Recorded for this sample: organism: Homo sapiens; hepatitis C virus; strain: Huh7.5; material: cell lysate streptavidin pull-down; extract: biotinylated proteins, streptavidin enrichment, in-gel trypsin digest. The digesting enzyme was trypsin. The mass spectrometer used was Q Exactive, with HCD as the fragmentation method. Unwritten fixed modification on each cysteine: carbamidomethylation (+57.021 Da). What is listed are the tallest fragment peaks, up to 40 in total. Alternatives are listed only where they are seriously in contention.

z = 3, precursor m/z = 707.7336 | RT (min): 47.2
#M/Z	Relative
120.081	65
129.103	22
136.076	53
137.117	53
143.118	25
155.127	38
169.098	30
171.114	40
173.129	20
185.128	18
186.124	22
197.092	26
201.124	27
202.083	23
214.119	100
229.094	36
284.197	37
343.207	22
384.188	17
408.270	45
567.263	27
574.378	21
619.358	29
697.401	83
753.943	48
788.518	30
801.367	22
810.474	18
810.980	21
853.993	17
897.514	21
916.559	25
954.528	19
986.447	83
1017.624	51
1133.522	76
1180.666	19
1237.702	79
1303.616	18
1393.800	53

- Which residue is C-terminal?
  Lysine (K)

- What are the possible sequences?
  VNNSSLIGVGYTQTLR[Label:13C(6)15N(4)]PGVK[Label:13C(6)15N(2)] [0.99]

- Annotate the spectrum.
  b(2): 214.12
y(13)++: 697.40
y(11): 1237.70
imm Y: 136.08
y(1)-H2O: 137.12
y(13): 1393.80
y(9): 1017.62
y(14)++: 753.94
y(4): 408.27
internal-IG: 171.11
y(1): 155.13
internal-LIG: 284.20
internal-NN: 229.09
y(7): 788.52
y(11)++: 619.36
internal-SL: 201.12
b(2)-NH3: 197.09
internal-IG-CO: 143.12
y(8): 916.56
internal-NS: 202.08
a(2): 186.12
y(17)++: 897.51
y(15)++ M+1: 810.98
y(5): 574.38
internal-SL-CO: 173.13
y(10): 1180.67
y(18)++: 954.53
y(15)++: 810.47
y(16)++: 853.99

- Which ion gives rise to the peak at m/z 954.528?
  The annotation at m/z 954.528 is y(18)++, which stands for the last 18 residues (NSSLIGVGYTQTLRPGVK), charge 2+.

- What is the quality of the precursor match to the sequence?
  The mass error is +3.8 ppm, as the calculated m/z is 707.7309.

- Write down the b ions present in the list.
  b2.

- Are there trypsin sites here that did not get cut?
  No.